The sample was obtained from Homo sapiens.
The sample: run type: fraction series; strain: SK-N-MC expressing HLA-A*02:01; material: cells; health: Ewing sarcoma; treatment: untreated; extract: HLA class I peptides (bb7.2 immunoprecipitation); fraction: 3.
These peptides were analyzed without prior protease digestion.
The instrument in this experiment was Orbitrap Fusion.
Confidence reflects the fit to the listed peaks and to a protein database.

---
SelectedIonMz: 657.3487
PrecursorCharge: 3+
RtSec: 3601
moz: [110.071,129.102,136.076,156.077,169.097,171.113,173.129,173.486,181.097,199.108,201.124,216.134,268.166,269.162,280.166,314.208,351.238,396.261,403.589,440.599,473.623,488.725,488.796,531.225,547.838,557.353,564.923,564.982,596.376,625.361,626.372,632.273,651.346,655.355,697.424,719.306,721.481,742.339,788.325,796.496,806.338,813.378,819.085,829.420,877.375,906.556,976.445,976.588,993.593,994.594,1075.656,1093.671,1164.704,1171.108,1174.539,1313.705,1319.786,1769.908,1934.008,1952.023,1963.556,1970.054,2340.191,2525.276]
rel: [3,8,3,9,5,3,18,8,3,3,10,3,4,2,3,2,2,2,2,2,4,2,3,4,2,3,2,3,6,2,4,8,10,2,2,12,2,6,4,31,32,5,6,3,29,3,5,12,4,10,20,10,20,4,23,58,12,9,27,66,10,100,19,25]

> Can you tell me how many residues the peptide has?
19 residues.

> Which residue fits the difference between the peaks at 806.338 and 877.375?
The step is 71.037; alanine (A) has residue mass 71.037 and matches it.

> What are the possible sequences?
{"SLLSKPAVPTVASSTDM(ox)LH": "secure"}

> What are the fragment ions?
806.338	y7
796.496	b8
877.375	y8
1174.539	y11
1164.704	b12
1075.656	b11-H2O
173.129	a2
719.306	y6
976.588	b10-H2O
201.124	b2
651.346	p-H2O+++
994.594	b10
1093.671	b11
156.077	y1
1769.908	y17
632.273	y5
742.339	y7-CH4SO
976.445	y9
169.097	internal PA
813.378	y8-CH4SO
268.166	internal PAV
626.372	b13++
788.325	y7-H2O
531.225	y4
199.108	internal PT
181.097	internal PT-H2O
110.071	H immonium
171.113	internal AV
488.796	b10-H2O++
216.134	internal SK
697.424	b7
396.261	internal KPAV
269.162	y2
314.208	b3
488.725	y9++